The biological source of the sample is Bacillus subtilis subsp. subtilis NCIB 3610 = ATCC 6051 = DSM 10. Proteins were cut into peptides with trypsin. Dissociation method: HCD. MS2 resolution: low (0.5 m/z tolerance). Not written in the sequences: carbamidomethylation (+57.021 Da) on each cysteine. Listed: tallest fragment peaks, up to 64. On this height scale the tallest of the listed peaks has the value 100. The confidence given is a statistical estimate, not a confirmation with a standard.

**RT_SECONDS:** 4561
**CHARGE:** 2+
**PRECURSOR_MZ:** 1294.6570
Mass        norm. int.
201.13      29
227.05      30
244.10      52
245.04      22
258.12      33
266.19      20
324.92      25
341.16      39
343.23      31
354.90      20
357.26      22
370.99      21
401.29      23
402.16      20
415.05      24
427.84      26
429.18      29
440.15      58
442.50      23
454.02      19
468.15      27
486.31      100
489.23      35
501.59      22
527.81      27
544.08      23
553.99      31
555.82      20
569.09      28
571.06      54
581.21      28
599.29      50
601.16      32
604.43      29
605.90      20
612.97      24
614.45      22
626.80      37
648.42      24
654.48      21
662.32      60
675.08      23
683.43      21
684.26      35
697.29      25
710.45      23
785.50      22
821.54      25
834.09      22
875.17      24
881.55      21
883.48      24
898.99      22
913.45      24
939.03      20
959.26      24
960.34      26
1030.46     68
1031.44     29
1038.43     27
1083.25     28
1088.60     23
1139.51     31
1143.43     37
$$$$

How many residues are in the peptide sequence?
Its length is 23 residues.

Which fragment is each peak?
m/z 201.13: b2
m/z 258.12: b3
m/z 343.23: a4
m/z 370.99: b4
m/z 468.15: b5-H2O
m/z 486.31: b5
m/z 489.23: y4
m/z 581.21: b6-H2O
m/z 599.29: b6
m/z 604.43: y5
m/z 710.45: y12^2+
m/z 959.26: y8
m/z 1030.46: y9
m/z 1031.44: y9 13C
m/z 1038.43: b10
m/z 1143.43: y10

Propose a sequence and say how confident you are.
  AEGLDIPNEVMLYIANQIDSNIR, almost certain

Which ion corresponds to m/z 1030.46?
The peak at m/z 1030.46 is y9: the last 9 residues (ANQIDSNIR), charge 1+.

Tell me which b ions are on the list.
b2, b3, b4, b5, b6 and b10.